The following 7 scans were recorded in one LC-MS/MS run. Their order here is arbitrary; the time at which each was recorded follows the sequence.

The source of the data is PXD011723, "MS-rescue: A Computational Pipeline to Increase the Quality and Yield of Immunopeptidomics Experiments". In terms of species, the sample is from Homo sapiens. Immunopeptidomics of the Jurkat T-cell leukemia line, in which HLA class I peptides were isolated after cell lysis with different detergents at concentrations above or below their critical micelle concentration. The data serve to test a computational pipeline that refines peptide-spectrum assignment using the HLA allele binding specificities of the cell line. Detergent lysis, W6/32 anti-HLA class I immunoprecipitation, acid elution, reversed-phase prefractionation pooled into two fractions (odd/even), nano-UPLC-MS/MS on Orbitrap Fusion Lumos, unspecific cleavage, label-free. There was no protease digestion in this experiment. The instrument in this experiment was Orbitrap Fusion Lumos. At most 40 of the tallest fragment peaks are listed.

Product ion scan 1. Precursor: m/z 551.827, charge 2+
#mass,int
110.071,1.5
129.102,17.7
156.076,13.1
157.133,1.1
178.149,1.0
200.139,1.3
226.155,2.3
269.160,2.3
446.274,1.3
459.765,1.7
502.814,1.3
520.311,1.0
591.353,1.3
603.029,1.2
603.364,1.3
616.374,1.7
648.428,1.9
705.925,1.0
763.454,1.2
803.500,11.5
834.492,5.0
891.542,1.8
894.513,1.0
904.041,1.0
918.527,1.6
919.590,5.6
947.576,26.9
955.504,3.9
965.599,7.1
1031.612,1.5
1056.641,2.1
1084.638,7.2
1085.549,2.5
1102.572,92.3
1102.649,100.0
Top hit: ALDKRHLLH
Reliability: confident
Competing matches: none found
Assignments:
- Imm-H, 110.07
- y1, 156.08
- a2, 157.13
- y2, 269.16
- y7++, 459.77
- y6, 803.50
- b7, 834.49
- y7, 918.53
- b8, 947.58
- y8, 1031.61
- p, 1102.65
RT (min): 27.4

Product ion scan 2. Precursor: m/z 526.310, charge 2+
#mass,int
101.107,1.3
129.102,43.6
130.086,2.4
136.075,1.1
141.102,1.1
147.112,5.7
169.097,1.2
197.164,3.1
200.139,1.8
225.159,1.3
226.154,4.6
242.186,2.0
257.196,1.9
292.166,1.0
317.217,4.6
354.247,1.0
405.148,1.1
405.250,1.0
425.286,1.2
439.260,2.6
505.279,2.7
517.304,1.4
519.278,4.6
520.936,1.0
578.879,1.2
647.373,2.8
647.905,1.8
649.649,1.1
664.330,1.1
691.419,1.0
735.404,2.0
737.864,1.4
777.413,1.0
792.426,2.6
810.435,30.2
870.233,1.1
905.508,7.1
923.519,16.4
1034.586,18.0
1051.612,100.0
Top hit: KIYKSDGIK
Reliability: confident
Competing matches: none found
Assignments:
- a1, 101.11
- y1-H2O, 129.10
- y1-NH3, 130.09
- Imm-Y, 136.08
- y1, 147.11
- b2-NH3, 225.16
- b2, 242.19
- y3, 317.22
- b3, 405.25
- p-H2O++, 517.30
- y5, 519.28
- y6, 647.37
- b6, 735.40
- b7, 792.43
- y7, 810.44
- b8, 905.51
- y8, 923.52
- p, 1051.61
RT (min): 24.7

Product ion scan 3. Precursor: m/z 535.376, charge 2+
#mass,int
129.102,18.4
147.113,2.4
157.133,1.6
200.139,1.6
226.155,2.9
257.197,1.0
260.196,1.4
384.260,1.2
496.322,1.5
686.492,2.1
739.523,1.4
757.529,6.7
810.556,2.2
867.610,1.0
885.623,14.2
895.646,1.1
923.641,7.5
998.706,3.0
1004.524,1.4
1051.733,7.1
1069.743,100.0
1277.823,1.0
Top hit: ALKAKKAVLK
Reliability: confident
Competing matches: none found
Assignments:
- y1-H2O, 129.10
- y1, 147.11
- a2, 157.13
- y2, 260.20
- b4, 384.26
- y6, 686.49
- y7, 757.53
- b8, 810.56
- y8, 885.62
- a9, 895.65
- b9, 923.64
- y9, 998.71
- p, 1069.74
RT (min): 22.5

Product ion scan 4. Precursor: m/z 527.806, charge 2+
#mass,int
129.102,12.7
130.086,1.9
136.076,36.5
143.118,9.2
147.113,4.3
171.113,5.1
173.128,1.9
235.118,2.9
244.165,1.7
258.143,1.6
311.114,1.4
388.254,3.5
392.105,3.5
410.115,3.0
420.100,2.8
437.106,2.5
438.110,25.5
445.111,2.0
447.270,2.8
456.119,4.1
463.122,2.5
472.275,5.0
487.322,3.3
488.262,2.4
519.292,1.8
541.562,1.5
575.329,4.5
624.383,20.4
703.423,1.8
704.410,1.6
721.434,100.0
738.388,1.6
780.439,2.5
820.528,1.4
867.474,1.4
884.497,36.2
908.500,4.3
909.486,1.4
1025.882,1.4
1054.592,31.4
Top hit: GLYPHVLQK
Reliability: confident
Competing matches: none found
Assignments:
- y1-H2O, 129.10
- y1-NH3, 130.09
- Imm-Y, 136.08
- a2, 143.12
- y1, 147.11
- b2, 171.11
- internal PH, 235.12
- y4++, 244.17
- y2-NH3, 258.14
- y3, 388.25
- internal PHVL, 447.27
- y4, 487.32
- p-NH3++, 519.29
- internal PHVLQ, 575.33
- y5, 624.38
- y6-NH3, 704.41
- y6, 721.43
- b7, 780.44
- y7-NH3, 867.47
- y7, 884.50
- b8, 908.50
RT (min): 43.1

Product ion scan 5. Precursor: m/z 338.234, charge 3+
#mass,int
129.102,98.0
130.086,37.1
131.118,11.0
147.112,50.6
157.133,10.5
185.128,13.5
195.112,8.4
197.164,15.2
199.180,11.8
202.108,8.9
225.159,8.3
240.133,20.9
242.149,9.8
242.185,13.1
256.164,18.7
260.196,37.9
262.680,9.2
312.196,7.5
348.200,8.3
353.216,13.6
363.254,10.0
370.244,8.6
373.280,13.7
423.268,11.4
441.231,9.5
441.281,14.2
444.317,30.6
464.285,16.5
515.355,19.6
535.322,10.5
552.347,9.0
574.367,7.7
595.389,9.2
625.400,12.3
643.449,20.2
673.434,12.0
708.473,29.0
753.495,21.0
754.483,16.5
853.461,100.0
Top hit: KLQKAALLK
Reliability: confident
Competing matches: none found
Assignments:
- y1-H2O, 129.10
- y1-NH3, 130.09
- y1, 147.11
- b2-NH3, 225.16
- b2, 242.19
- internal AAL, 256.16
- y2, 260.20
- b6-NH3++, 312.20
- b3-NH3, 353.22
- b3, 370.24
- y3, 373.28
- internal LQKA, 441.28
- y4, 444.32
- y5, 515.36
- b5-NH3, 552.35
- y6, 643.45
- b7, 753.50
- y7-NH3, 754.48
RT (min): 27.9

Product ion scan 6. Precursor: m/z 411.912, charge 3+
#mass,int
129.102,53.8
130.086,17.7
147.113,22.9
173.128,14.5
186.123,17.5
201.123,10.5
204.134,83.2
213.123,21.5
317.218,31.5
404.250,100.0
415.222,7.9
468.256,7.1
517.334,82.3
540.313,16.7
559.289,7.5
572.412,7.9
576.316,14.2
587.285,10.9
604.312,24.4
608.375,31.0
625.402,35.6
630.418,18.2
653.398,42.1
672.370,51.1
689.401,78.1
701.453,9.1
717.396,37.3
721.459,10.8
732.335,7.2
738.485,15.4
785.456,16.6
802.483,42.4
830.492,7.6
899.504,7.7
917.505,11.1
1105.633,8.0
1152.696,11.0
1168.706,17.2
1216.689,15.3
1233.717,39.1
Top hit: KM(+15.99)KEALLSIGK
Reliability: confident
Competing matches: none found
Assignments:
- y1-H2O, 129.10
- y1-NH3, 130.09
- y1, 147.11
- internal LS-CO, 173.13
- y2-H2O, 186.12
- internal LS, 201.12
- y2, 204.13
- y3, 317.22
- y4, 404.25
- y5, 517.33
- b5-CH4SO, 540.31
- a5, 576.32
- b5-NH3, 587.29
- b5, 604.31
- y6, 630.42
- b6-CH4SO, 653.40
- a6, 689.40
- y7, 701.45
- b6, 717.40
- b8-H2O, 899.50
- b8, 917.51
- y10, 1105.63
- p, 1233.72
RT (min): 34.0

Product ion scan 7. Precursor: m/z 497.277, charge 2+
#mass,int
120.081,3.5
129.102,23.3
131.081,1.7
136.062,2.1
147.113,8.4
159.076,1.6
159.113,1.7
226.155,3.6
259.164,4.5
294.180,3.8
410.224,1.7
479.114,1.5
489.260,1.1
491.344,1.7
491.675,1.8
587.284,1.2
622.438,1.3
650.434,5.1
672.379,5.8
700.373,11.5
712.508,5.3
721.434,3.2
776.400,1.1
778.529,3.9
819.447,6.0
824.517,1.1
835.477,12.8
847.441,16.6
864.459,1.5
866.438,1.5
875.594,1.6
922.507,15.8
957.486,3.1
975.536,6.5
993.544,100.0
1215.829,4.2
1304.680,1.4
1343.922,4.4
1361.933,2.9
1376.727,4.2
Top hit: ASNGRTLFK
Reliability: confident
Competing matches: none found
Assignments:
- Imm-F, 120.08
- y1-H2O, 129.10
- a2, 131.08
- y1, 147.11
- b2, 159.08
- y2, 294.18
- b6, 587.28
- a7, 672.38
- b7, 700.37
- y6, 721.43
- a8, 819.45
- y7, 835.48
- b8, 847.44
- y8, 922.51
- p, 993.54
RT (min): 29.3